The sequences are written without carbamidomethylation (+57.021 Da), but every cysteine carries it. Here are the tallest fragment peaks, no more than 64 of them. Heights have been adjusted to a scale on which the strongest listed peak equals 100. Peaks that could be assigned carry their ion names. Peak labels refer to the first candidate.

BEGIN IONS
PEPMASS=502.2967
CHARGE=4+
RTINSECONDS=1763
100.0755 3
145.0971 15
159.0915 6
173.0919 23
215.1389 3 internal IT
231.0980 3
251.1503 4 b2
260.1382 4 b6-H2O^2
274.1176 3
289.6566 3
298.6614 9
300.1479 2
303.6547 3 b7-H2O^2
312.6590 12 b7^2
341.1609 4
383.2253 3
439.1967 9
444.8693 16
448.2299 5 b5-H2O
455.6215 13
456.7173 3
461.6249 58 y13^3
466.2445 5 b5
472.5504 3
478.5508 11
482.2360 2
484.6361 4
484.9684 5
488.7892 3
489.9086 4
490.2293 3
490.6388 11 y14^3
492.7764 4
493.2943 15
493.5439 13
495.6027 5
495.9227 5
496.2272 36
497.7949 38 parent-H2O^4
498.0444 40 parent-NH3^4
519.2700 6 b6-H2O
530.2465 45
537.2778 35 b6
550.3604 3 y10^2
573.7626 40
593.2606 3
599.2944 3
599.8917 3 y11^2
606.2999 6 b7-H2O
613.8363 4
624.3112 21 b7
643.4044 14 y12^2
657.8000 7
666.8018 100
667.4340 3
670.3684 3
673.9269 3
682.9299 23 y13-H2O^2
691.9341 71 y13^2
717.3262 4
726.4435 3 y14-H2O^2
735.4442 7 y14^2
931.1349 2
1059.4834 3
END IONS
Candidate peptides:
  HLAGSASPSVVLITKPTTVK [strong, 90%]
PTMs: none
Monoisotopic mass: 2005.1572 Da
Precursor mass error: +0.3 ppm
Matched intensity: 46%
Bonds covered: 7 of 19
Measured neutral mass: 2005.158 Da
Order not shown by the fragments: H1-L2, A3-S5, V11-K20

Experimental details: Sample conditions: run type: standard. The fragmentation method was HCD. Source: synthetic peptides.